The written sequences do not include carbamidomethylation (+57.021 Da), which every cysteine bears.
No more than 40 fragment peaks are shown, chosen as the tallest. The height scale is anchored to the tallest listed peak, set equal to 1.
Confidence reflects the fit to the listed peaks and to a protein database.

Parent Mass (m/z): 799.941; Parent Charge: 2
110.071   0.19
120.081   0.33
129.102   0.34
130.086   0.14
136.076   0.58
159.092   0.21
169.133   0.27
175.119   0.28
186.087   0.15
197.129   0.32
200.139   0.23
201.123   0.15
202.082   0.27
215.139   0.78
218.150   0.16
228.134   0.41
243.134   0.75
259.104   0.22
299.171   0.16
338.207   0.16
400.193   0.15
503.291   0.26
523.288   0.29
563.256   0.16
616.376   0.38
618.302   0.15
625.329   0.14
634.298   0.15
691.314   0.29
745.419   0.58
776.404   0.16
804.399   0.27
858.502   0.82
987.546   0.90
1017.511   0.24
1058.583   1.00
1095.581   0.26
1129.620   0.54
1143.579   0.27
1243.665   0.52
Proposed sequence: ELLNAAELELNTLR [very strong, 99%]
Formula: C69H119N19O24; Calculated mass: 1597.8675 Da; Cleavages seen: 10 of 13; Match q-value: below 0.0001; From protein: Nucleoprotein TPR (tprb, A0A8C4IXG9); Residues: 899-912; Taxon: Dicentrarchus labrax
Interpreted peaks:
y9	1058.583
y8	987.546
y7	858.502
a2	215.139
b2	243.134
y6	745.419
y10	1129.620
y11	1243.665
LN internal	228.134
y5	616.376
b5-H2O	523.288
y1	175.119
y4	503.291
LN-CO internal	200.139
b3-H2O	338.207
LNA internal	299.171
NA internal	186.087

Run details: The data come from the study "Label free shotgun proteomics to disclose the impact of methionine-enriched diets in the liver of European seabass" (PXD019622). Species: Dicentrarchus labrax. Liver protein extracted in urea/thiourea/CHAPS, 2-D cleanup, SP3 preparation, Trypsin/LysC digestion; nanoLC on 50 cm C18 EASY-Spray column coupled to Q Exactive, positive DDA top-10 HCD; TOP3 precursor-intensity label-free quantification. Sample details: material: liver; time: 85 days of feeding. The peptides come from proteins digested with trypsin. The spectra were recorded on Q Exactive.